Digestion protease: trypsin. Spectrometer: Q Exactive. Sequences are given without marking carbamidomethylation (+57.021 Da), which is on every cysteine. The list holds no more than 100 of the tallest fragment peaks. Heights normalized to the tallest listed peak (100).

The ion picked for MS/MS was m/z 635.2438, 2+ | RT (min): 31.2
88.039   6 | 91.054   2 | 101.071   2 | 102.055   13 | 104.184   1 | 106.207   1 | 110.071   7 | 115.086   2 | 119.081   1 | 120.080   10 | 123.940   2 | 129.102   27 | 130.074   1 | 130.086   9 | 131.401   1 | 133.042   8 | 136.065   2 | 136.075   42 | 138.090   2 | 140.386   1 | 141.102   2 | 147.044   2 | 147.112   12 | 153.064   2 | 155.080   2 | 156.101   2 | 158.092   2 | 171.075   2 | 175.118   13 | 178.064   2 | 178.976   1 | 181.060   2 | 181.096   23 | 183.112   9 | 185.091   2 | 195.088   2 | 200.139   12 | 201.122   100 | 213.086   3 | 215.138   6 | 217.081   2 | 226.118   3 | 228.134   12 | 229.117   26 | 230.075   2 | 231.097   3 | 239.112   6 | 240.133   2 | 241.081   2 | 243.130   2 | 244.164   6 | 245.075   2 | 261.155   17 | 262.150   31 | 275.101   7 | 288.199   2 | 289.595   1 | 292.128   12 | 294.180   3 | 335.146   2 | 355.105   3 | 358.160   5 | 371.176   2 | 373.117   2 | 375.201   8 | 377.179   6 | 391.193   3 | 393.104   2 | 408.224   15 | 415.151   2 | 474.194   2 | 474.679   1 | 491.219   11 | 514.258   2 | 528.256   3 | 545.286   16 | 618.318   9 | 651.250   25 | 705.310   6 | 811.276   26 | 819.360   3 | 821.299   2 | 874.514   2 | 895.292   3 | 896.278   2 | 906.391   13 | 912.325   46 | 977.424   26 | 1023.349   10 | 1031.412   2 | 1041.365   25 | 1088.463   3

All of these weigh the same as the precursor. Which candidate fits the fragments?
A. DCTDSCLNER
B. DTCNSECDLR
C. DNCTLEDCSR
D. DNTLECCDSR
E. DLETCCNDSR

E, that is, DLETCCNDSR.

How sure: confident, 99%
Annotated peaks: 88.039 -> a1, 102.055 -> E immonium, 133.042 -> C(cam) immonium, 158.092 -> y1-NH3, 175.118 -> y1, 201.122 -> a2, 213.086 -> int(ET-H2O), 215.138 -> int(LE-CO), 229.117 -> b2, 230.075 -> int(ND), 231.097 -> int(ET), 243.130 -> int(LE), 262.150 -> y2, 358.160 -> b3, 377.179 -> y3, 474.194 -> y4-NH3, 491.219 -> y4, 651.250 -> y5, 811.276 -> y6, 895.292 -> y7-NH3, 912.325 -> y7, 1023.349 -> y8-H2O, 1041.365 -> y8